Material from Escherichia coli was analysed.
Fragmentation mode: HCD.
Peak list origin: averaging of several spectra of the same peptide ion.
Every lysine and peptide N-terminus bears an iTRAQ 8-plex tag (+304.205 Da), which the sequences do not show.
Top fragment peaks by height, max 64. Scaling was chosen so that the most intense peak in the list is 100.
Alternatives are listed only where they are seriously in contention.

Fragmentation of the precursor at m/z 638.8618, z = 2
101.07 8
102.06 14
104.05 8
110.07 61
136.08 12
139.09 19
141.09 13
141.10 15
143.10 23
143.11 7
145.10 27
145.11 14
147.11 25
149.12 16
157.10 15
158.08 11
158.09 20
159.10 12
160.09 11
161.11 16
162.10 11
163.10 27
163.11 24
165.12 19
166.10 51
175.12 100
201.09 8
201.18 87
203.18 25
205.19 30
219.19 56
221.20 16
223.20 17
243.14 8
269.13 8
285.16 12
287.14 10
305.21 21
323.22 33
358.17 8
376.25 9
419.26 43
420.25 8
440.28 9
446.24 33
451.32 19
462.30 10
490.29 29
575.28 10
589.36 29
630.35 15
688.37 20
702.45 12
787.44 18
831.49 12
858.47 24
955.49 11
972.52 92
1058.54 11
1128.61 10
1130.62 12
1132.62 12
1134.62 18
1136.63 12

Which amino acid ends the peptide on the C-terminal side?
R, that is, arginine.

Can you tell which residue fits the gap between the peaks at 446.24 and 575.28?
The separation is 129.04, consistent with glutamate (E) at residue mass 129.04.

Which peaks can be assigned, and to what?
175.12: y1+ +R | 446.24: y4+ +AAE | 575.28: y5+ +E | 688.37: y6+ +I | 787.44: y7+ +V | 858.47: y8+ +A | 419.26: b1+ +N | 490.29: b2+ +A | 589.36: b3+ +V | 702.45: b4+ +I | 831.49: b5+ +E | 158.09: y1-NH3+ | 287.14: y2-NH3+ | 358.17: y3-NH3+ | 462.30: a2+ | 630.35: parent-NH3++ | 102.06: E immonium | 305.21: whole tag | 420.25: b1+ isotope

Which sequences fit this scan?
NAVIEAAER, very high

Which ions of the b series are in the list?
b1, b2, b3, b4 and b5.

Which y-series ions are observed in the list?
y1, y4, y5, y6, y7 and y8.

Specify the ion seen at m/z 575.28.
m/z 575.28 is assigned as y5+, that is, the last 5 residues (EAAER), charge 1+.

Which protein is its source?
Glutamate-1-semialdehyde 2,1-aminomutase (hemL, P23893), residues 73 to 81.